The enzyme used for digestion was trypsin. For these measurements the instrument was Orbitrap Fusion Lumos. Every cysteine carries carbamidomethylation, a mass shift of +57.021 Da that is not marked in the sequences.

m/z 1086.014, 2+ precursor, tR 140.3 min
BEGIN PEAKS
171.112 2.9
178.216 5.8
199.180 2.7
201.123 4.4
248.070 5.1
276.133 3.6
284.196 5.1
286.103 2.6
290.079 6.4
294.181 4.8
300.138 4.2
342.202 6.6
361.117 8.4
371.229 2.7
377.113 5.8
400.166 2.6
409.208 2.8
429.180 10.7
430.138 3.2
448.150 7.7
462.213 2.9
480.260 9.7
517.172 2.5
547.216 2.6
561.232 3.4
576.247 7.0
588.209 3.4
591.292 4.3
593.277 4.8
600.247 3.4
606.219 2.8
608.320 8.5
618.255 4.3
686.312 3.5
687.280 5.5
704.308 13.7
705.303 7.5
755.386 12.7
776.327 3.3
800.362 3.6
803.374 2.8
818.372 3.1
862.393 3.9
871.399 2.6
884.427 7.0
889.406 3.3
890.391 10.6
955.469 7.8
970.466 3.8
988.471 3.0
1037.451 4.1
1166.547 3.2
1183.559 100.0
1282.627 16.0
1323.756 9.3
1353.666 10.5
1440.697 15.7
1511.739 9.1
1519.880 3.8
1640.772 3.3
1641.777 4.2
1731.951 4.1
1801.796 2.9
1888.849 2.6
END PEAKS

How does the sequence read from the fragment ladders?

With a charge of 2+, the precursor at m/z 1086.014 amounts to 2170.013 Da as a neutral molecule.

y series, C-terminal residue first, counted from water plus a proton (19.018):
y2 294.181: +275.163 = maybe F + K; order not shown
y3 480.260: +186.079 = W
y4 608.320: +128.060 = Q
y5 755.386: +147.066 = F
y6 884.427: +129.041 = E
y7 955.469: +71.042 = A
y9 1183.559: +228.090 = maybe M + P, or N + N; order not shown
y10 1282.627: +99.068 = V
y11 1353.666: +71.039 = A
y12 1440.697: +87.031 = S
y13 1511.739: +71.042 = A
y14 1640.772: +129.033 = E
Last y -> MH+ (whole peptide): 530.25 = a gap, not read here

b-ion series, N-terminus onward, starting at 1.007 (a proton):
b2 171.112: +170.105 = maybe A + V, or G + L/I; order not shown
b3 284.196: +113.084 = L/I
b4 371.229: +87.033 = S
b? 818.372: +447.143 = a gap, not read here
b? 889.406: +71.034 = A
b? 988.471: +99.065 = V

Given the precursor mass, the b ion at 371.229 and the y ion at 1640.772 break bonds that are 160.03 apart: C(+57.02)

That gives [170.105]LSCEASAV[228.090]AEFQW[275.163]; these steps do not settle the rest. Mass does not tell L from I, so L stands for either.

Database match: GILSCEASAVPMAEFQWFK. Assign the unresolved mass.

GI accounts for the 170.105 gap (calc. 170.106).
PM accounts for the 228.090 gap (calc. 228.093).
FK accounts for the 275.163 gap (calc. 275.163).
The whole peptide comes to 2170.023 Da, against 2170.013 measured.

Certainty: 99%
Identified fragments: 294.181 (y2), 480.260 (y3), 608.320 (y4), 755.386 (y5), 884.427 (y6), 955.469 (y7), 1183.559 (y9), 1282.627 (y10), 1353.666 (y11), 1440.697 (y12), 1511.739 (y13), 1640.772 (y14), 171.112 (b2), 284.196 (b3), 371.229 (b4), 818.372 (b8), 889.406 (b9), 988.471 (b10), 591.292 (y4-NH3), 800.362 (b8-H2O), 871.399 (b9-H2O), 970.466 (b10-H2O), 201.123 (LS internal), 248.070 (SC internal), 276.133 (FQ internal), 290.079 (CE internal), 300.138 (PMA internal), 361.117 (CEA internal), 377.113 (SCE internal), 429.180 (PMAE internal), 448.150 (SCEA internal), 462.213 (FQW internal), 576.247 (PMAEF internal), 704.308 (PMAEFQ internal), 1641.777 (y14 M+1)